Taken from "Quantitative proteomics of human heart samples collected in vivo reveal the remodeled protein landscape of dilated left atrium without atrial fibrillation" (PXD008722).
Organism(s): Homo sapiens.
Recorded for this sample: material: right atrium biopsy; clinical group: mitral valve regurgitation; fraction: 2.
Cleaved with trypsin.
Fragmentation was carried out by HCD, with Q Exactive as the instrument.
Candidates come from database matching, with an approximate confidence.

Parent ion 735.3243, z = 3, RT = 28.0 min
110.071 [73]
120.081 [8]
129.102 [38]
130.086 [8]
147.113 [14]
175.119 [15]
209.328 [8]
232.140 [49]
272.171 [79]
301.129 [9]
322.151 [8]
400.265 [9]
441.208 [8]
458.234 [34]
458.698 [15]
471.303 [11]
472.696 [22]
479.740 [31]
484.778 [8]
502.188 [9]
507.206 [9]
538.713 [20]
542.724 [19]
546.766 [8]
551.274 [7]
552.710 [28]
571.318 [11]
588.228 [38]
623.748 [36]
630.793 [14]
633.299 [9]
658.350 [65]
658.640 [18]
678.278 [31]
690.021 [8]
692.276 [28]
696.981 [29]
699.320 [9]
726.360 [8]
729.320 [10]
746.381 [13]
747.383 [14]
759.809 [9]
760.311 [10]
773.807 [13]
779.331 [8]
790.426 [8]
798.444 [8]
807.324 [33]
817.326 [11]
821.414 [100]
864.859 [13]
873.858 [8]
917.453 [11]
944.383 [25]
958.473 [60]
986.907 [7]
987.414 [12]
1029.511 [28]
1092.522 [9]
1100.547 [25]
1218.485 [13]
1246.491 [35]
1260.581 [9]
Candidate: DDRDASFHC[Carbamidomethyl]AAHYSLPEGR
ID confidence: 0.99
Other candidates: -
Elemental formula: C92H134N30O32S
Precursor error: +0.4 ppm
Intensity explained: 70%
Bond coverage: 14 of 18
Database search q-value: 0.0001
From protein: Basal cell adhesion molecule (BCAM, P50895)
Position in protein: 229-247
Taxon: Homo sapiens
Observed mass: 2202.951 Da
Residues the ladder does not order: R3-D4, A5-F7, P16-E17
Marked peaks:
110.071 [73] "imm H"
120.081 [8] "imm F"
129.102 [38] "unknown"
130.086 [8] "unknown"
147.113 [14] "unknown"
175.119 [15] "y1"
209.328 [8] "unknown"
232.140 [49] "y2"
272.171 [79] "unknown"
301.129 [9] "internal HY"
322.151 [8] "unknown"
400.265 [9] "unknown"
441.208 [8] "y4-NH3"
458.234 [34] "y4"
458.698 [15] "unknown"
471.303 [11] "unknown"
472.696 [22] "b8 2+"
479.740 [31] "y8 2+"
484.778 [8] "unknown"
502.188 [9] "b4"
507.206 [9] "unknown"
538.713 [20] "unknown"
542.724 [19] "unknown"
546.766 [8] "unknown"
551.274 [7] "unknown"
552.710 [28] "b9 2+"
571.318 [11] "y5"
588.228 [38] "b10 2+"
623.748 [36] "b11 2+"
630.793 [14] "y11 2+"
633.299 [9] "unknown"
658.350 [65] "y6"
658.640 [18] "y17 3+"
678.278 [31] "unknown"
690.021 [8] "unknown"
692.276 [28] "b12 2+"
696.981 [29] "y18 3+"
699.320 [9] "y12 2+"
726.360 [8] "unknown"
729.320 [10] "p-H2O 3+"
746.381 [13] "unknown"
747.383 [14] "unknown"
759.809 [9] "unknown"
760.311 [10] "unknown"
773.807 [13] "b13 2+"
779.331 [8] "a7"
790.426 [8] "unknown"
798.444 [8] "unknown"
807.324 [33] "b7"
817.326 [11] "b14 2+"
821.414 [100] "y7"
864.859 [13] "b15-H2O 2+"
873.858 [8] "b15 2+"
917.453 [11] "unknown"
944.383 [25] "b8"
958.473 [60] "y8"
986.907 [7] "b17 2+"
987.414 [12] "b17 2+ iso1"
1029.511 [28] "y9"
1092.522 [9] "unknown"
1100.547 [25] "y10"
1218.485 [13] "a11"
1246.491 [35] "b11"
1260.581 [9] "y11"